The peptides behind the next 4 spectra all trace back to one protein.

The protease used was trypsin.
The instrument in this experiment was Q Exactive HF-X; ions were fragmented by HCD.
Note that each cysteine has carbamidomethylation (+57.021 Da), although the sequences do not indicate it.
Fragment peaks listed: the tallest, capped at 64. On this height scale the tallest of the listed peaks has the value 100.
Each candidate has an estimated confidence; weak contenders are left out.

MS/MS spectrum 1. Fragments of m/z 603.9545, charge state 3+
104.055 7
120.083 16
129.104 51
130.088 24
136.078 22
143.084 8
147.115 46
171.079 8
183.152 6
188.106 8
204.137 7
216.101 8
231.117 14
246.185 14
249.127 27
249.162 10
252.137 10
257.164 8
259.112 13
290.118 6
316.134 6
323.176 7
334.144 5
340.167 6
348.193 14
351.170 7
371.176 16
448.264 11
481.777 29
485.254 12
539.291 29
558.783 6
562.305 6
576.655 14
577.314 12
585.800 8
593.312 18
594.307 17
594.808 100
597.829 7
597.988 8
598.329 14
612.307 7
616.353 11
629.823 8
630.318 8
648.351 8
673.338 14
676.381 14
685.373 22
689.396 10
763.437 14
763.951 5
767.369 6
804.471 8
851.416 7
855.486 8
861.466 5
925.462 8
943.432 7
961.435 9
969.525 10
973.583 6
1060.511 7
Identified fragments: 104.055 imm M, 120.083 imm F, 129.104 y1-H2O, 130.088 y1-NH3, 147.115 y1, 249.127 a2, 259.112 b2-H2O, 290.118 int MSA, 316.134 b3-H2O, 334.144 b3, 348.193 y4, 485.254 y5, 558.783 y11++, 562.305 y12-CH4SO++, 594.307 y12++, 629.823 y13++, 673.338 y14++, 685.373 y7, 767.369 y16++, 855.486 y9, 969.525 y10
Candidate peptides: {"EFGMSAAM(ox)NGISLHGGSK": "99%"}

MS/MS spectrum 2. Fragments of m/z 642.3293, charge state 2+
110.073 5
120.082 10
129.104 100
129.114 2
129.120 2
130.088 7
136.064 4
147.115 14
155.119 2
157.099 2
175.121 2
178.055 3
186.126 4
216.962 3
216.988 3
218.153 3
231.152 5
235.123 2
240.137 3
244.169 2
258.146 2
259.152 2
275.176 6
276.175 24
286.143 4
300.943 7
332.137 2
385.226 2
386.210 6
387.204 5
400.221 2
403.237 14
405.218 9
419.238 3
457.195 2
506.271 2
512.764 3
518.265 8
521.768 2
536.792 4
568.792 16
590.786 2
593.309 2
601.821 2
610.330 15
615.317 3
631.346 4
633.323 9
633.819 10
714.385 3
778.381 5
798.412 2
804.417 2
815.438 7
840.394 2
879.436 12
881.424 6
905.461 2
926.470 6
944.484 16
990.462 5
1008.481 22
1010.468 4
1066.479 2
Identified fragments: 120.082 imm F, 129.104 y1-H2O, 130.088 y1-NH3, 147.115 y1, 218.153 y2, 258.146 y3-NH3, 259.152 b2-NH3, 275.176 y3, 276.175 b2, 385.226 y4-H2O, 386.210 y4-NH3, 387.204 b3-H2O, 403.237 y4, 405.218 b3, 506.271 b4, 518.265 y5, 536.792 y10-CH4SO++, 568.792 y10++, 610.330 precursor-CH4SO++, 631.346 y6, 633.323 precursor-H2O++, 633.819 precursor-NH3++, 714.385 y7-CH4SO, 778.381 y7, 815.438 y8-CH4SO, 879.436 y8, 881.424 b7, 944.484 y9-CH4SO, 990.462 y9-H2O, 1008.481 y9
Candidate peptides: {"FKETM(ox)IDQGAK": "99%"}

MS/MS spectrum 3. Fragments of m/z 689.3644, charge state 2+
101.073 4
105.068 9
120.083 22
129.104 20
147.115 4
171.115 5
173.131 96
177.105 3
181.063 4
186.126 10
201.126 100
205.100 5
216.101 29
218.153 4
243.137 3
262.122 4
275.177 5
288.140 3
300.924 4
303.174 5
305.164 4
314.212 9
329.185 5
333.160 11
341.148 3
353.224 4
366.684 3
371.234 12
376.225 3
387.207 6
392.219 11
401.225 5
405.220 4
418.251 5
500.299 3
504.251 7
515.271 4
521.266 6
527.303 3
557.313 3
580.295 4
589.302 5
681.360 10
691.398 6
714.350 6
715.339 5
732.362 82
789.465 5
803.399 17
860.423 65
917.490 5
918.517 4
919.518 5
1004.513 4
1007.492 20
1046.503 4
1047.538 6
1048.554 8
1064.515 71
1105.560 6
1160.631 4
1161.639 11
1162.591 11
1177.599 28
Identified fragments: 120.083 imm F, 129.104 y1-H2O, 147.115 y1, 171.115 int IG, 173.131 a2, 177.105 int GF-CO, 201.126 b2, 205.100 int GF, 262.122 int GFG, 314.212 b3, 333.160 int GFGA, 341.148 int PNE, 353.224 b4-H2O, 366.684 y7++, 371.234 b4, 392.219 y4, 504.251 y10++, 521.266 y5, 557.313 b6-H2O, 580.295 y12-H2O++, 589.302 y12++, 714.350 y7-H2O, 715.339 y7-NH3, 732.362 y7, 803.399 y8, 860.423 y9, 1007.492 y10, 1046.503 y11-H2O, 1064.515 y11, 1177.599 y12
Candidate peptides: {"TVIGFGAPNEGTSK": "99%"}

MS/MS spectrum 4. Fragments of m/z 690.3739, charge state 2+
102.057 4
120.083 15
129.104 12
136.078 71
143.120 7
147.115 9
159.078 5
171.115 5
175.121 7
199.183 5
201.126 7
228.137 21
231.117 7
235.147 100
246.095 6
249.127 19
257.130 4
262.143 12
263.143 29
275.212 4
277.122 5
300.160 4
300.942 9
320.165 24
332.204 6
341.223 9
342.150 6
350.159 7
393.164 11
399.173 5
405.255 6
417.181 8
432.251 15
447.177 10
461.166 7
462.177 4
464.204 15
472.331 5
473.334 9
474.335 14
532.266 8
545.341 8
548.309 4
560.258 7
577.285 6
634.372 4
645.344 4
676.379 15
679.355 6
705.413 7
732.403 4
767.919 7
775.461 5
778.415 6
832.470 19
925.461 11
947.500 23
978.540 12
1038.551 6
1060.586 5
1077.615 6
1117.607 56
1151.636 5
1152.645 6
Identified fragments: 129.104 y1-H2O, 136.078 imm Y, 143.120 int GL-CO, 147.115 y1, 171.115 int GL, 235.147 a2, 262.143 y2, 263.143 b2, 320.165 b3, 432.251 y4, 545.341 y5, 676.379 y6, 832.470 y8, 947.500 y9, 1060.586 y10, 1117.607 y11
Candidate peptides: {"YVGLDGVMLGIDK": "99%"}
Probably co-isolated: VQLIGFGNFEVR, charge 2, m/z 689.89; its peaks: 175.121 y1, 228.137 b2, 341.223 b3, 925.461 y8, 1038.551 y9, 1151.636 y10

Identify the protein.
Transketolase (tkt, A0AAW8R8E8, Carnobacterium divergens).

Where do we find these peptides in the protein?
TVIGFGAPNEGTSK (247-260), FKETMIDQGAK (295-305), EFGMSAAMNGISLHGGSK (410-427), YVGLDGVMLGIDK (623-635).

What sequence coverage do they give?
Out of 663 residues, 56; that is 8%.